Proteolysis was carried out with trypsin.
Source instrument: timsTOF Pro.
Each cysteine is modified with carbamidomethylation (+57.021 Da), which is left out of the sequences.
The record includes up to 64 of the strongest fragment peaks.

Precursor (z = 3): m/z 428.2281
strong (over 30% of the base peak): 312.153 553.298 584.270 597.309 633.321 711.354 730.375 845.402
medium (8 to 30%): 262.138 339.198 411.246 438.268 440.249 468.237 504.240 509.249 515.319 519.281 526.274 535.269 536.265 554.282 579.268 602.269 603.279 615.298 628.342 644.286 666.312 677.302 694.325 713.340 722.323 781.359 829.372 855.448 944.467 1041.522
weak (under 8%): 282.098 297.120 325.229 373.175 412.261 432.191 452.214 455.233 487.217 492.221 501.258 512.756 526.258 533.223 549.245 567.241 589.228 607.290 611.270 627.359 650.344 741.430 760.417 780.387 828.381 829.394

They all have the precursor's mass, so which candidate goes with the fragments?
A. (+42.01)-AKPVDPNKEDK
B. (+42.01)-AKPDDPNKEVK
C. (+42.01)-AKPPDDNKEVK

Select A ((+42.01)-AKPVDPNKEDK). The b and y ions that match come to 11 for A, 4 for B and 4 for C.

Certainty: firm
Fragment annotation: {"y6": 730.375, "y5": 633.321, "internal PNKED": 584.270, "y7": 845.402, "internal PVD": 312.153, "b5": 553.298, "y8": 944.467, "y9": 1041.522, "y4": 519.281, "b3": 339.198, "internal KPVD": 440.249, "y6-NH3": 713.340, "b4": 438.268, "y2": 262.138, "b5-NH3": 536.265, "y3-H2O": 373.175, "y9-NH3 2+": 512.756, "b6": 650.344, "internal NKED": 487.217, "y7-NH3": 828.381}